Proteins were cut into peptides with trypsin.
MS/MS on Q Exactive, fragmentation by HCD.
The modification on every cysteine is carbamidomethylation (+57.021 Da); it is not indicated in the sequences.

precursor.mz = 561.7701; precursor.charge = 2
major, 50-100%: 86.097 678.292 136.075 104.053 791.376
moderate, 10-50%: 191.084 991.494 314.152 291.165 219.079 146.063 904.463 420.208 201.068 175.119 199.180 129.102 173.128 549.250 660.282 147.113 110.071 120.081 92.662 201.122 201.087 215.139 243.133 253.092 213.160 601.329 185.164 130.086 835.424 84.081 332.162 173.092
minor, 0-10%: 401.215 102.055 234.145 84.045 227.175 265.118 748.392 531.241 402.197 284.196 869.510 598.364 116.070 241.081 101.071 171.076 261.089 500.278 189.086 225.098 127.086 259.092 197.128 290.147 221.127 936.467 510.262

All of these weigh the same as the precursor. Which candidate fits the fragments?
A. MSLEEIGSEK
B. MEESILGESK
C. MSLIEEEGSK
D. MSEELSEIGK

Candidate C, MSLIEEEGSK.

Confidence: high
Peaks accounted for: 86.097 -> L/I immonium; 678.292 -> y6; 104.053 -> M immonium; 791.376 -> y7; 191.084 -> a2; 991.494 -> y9; 314.152 -> b3-H2O; 291.165 -> y3; 219.079 -> b2; 904.463 -> y8; 420.208 -> y4; 201.068 -> b2-H2O; 199.180 -> internal LI-CO; 129.102 -> y1-H2O; 173.128 -> internal SL-CO; 549.250 -> y5; 660.282 -> y6-H2O; 147.113 -> y1; 201.122 -> internal SL; 215.139 -> internal IE-CO; 243.133 -> internal IE; 130.086 -> y1-NH3; 84.081 -> K-NH3 immonium; 332.162 -> b3; 102.055 -> E immonium; 234.145 -> y2; 84.045 -> E-H2O immonium; 227.175 -> internal LI; 531.241 -> y5-H2O; 402.197 -> y4-H2O; 241.081 -> internal EE-H2O; 259.092 -> internal EE